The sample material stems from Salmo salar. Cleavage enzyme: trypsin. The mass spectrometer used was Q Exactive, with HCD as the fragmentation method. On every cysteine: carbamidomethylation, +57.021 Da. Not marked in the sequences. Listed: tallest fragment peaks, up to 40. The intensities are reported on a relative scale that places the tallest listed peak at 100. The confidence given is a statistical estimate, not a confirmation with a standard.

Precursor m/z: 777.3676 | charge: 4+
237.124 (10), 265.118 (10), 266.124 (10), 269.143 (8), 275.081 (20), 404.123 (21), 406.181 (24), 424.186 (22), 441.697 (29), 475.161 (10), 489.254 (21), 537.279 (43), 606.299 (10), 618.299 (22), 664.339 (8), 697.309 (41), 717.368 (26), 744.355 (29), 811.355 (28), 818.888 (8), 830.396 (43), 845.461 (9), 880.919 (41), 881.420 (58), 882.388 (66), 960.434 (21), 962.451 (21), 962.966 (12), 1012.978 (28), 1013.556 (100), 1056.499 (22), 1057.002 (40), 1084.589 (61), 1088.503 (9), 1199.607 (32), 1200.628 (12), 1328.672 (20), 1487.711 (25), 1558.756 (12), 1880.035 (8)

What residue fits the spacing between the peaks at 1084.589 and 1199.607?
The gap is 115.018, which matches aspartate (D), residue mass 115.027.

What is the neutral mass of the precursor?
The value is 3105.441 Da, the product of (m/z − 1.00728) and 4.

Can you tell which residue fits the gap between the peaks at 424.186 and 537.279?
The match is leucine or isoleucine (L/I): gap 113.093, residue mass 113.084.

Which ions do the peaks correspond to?
489.254 [y3], 618.299 [y4], 717.368 [y5], 845.461 [y6], 1013.556 [y8], 1084.589 [y9], 1199.607 [y10], 664.339 [y11^2], 1487.711 [y12], 744.355 [y12^2], 1558.756 [y13], 830.396 [y14^2], 880.919 [y15^2], 962.451 [y16^2], 1012.978 [y17^2], 1056.499 [y18^2], 266.124 [b3], 424.186 [b5], 537.279 [b6], 269.143 [b6^2], 697.309 [b7], 811.355 [b8], 406.181 [b8^2], 882.388 [b9], 441.697 [b9^2], 237.124 [internal TY-CO], 265.118 [internal TY], 275.081 [internal CN], 404.123 [internal CQD], 475.161 [internal ACQD], 881.420 [y15^2 M+1], 1057.002 [y18^2 M+1]

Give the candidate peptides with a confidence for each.
  GHASALCNALSTYTTACQDAPAKVEQWR (very strong)